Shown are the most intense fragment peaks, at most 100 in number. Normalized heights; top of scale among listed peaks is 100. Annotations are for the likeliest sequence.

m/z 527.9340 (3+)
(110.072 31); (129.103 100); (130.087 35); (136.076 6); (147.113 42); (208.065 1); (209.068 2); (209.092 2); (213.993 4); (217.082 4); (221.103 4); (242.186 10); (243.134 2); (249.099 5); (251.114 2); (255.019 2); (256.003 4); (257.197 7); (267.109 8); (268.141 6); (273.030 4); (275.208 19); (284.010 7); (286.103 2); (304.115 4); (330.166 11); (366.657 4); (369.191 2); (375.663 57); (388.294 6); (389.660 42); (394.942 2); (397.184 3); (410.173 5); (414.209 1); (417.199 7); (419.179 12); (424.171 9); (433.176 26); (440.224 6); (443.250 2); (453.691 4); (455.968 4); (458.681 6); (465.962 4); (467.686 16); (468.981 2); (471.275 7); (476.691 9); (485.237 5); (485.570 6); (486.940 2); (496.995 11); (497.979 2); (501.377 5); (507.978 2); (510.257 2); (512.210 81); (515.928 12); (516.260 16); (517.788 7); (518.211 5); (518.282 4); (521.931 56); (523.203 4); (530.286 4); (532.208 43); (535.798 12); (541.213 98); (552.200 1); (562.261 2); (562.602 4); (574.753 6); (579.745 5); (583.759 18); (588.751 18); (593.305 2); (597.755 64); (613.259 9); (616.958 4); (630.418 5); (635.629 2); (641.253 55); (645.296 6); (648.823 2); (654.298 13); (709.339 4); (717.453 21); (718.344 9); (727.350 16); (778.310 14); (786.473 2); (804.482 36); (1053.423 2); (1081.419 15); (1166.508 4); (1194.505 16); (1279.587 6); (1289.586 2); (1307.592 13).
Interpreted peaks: imm H 110.072 | y1-H2O 129.103 | y1-NH3 130.087 | y1 147.113 | int. SE 217.082 | int. LK 242.186 | int. EL 243.134 | int. EH-H2O 249.099 | b2-NH3 251.114 | y2-H2O 257.197 | int. EH 267.109 | b2 268.141 | y2 275.208 | int. SSE-H2O 286.103 | int. SSE 304.115 | int. SEL 330.166 | a3 369.191 | y3 388.294 | b6 2+ 389.660 | b3 397.184 | int. SSEL 417.199 | b7-H2O 2+ 424.171 | b7 2+ 433.176 | int. SELL 443.250 | b8-H2O 2+ 467.686 | y8 2+ 471.275 | b8 2+ 476.691 | y4 501.377 | b4 512.210 | prec-H2O 3+ 521.931 | b9-H2O 2+ 532.208 | y9 2+ 535.798 | b9 2+ 541.213 | b10-H2O 2+ 588.751 | y10 2+ 593.305 | b10 2+ 597.755 | a5 613.259 | y5 630.418 | b5 641.253 | b11-H2O 2+ 645.296 | y11-H2O 2+ 648.823 | b11 2+ 654.298 | b12-H2O 2+ 709.339 | y6 717.453 | b12 2+ 718.344 | b6 778.310 | y7-H2O 786.473 | y7 804.482 | a9 1053.423 | b9 1081.419 | a10 1166.508 | b10 1194.505 | a11 1279.587 | b11-H2O 1289.586 | b11 1307.592
Matches: {"[Gln->pyro-Glu]-QREDEHSSELLKK": 0.99}
Chemical formula: C66H108N20O25
Mass error: +0.5 ppm
Matched intensity: 79%
Bond coverage: 11 of 12
Protein: Cas scaffolding protein family member 4 (CASS4, Q9NQ75)
Organism: Homo sapiens
Residues whose order the peaks leave open: Q1-R2

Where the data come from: Sample source (organism): Homo sapiens. Proteins were digested with trypsin. These are HCD spectra.